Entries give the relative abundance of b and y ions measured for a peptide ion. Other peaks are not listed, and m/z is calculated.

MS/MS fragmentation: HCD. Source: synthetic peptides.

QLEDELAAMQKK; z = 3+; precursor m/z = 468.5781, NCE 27
147.113	17	y1
242.150	7	b2
267.657	3	y4^2+
275.208	12	y2
303.176	24	y5^2+
338.694	37	y6^2+
395.236	23	y7^2+
403.266	13	y3
459.758	25	y8^2+
486.219	2	b4
517.271	68	y9^2+
534.307	44	y4
581.792	88	y10^2+
605.344	84	y5
615.262	14	b5
629.311	8	b11^2+
638.334	14	y11^2+
676.381	100	y6
728.346	6	b6
789.465	17	y7
918.508	3	y8
1033.535	3	y9

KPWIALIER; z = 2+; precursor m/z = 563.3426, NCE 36
175.119	25	y1
226.155	21	b2
304.162	3	y2
412.234	8	b3
417.246	7	y3
499.295	16	y8^2+
525.318	4	b4
530.330	14	y4
596.355	2	b5
601.367	70	y5
709.440	2	b6
714.451	88	y6
822.524	1	b7
900.530	91	y7
997.583	100	y8

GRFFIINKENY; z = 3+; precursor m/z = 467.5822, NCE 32
182.081	23	y1
214.130	12	b2
296.124	4	y2
361.198	19	b3
425.167	2	y3
508.267	100	b4
610.333	6	b10^2+
621.351	97	b5
667.305	36	y5
734.435	11	b6
780.389	12	y6
848.478	12	b7

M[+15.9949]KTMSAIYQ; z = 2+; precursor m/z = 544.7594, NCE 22
147.076	63	y1
276.138	4	b2
310.140	93	y2
377.185	1	b3
390.193	6	b7^2+
423.224	6	y3
471.725	8	b8^2+
494.261	2	y4
508.226	4	b4
581.293	3	y5
595.258	3	b5
666.295	15	b6
779.379	100	b7
813.381	2	y7
942.442	65	b8

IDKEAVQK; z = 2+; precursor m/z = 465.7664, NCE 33
147.113	77	y1
229.118	19	b2
275.171	27	y2
351.711	49	y6^2+
357.213	9	b3
374.240	16	y3
409.224	41	y7^2+
445.277	42	y4
486.256	12	b4
557.293	17	b5
574.320	58	y5
656.361	13	b6
702.414	59	y6
817.441	100	y7

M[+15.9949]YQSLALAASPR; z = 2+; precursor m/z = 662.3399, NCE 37
175.119	9	y1
272.172	19	y2
311.106	31	b2
359.204	18	y3
430.241	22	y4
439.165	29	b3
501.278	48	y5
526.197	5	b4
614.362	48	y6
685.399	84	y7
798.483	38	y8
885.515	100	y9
1013.574	56	y10
1176.637	10	y11